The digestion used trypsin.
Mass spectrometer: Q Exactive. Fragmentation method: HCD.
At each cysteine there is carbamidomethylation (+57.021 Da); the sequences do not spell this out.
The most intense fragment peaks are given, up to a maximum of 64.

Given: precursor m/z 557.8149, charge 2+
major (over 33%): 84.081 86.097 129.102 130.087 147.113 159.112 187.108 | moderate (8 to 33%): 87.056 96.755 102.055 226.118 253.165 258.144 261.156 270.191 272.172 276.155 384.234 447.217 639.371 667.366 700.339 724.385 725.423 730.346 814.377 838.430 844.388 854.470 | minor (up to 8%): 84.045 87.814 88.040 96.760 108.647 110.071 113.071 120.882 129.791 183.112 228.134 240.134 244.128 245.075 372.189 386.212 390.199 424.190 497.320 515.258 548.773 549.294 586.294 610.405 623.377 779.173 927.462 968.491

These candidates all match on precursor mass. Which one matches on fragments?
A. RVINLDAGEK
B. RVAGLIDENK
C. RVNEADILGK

Choose B, RVAGLIDENK.

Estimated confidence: 0.99
Marked peaks: 84.045 E-H2O immonium; 84.081 K-NH3 immonium; 86.097 L/I immonium; 87.056 N immonium; 88.040 D immonium; 102.055 E immonium; 129.102 y1-H2O; 130.087 y1-NH3; 147.113 y1; 228.134 int. VAG; 244.128 y2-NH3; 261.156 y2; 372.189 y3-H2O; 384.234 b4; 390.199 y3; 497.320 b5; 549.294 prec-NH3(2+); 610.405 b6; 725.423 b7; 854.470 b8
Probable second peptide in the scan: IRNPWGNEK, 2+, precursor 557.29. Ions: 270.191 b2; 276.155 y2; 447.217 y4; 667.366 b5; 724.385 b6; 838.430 b7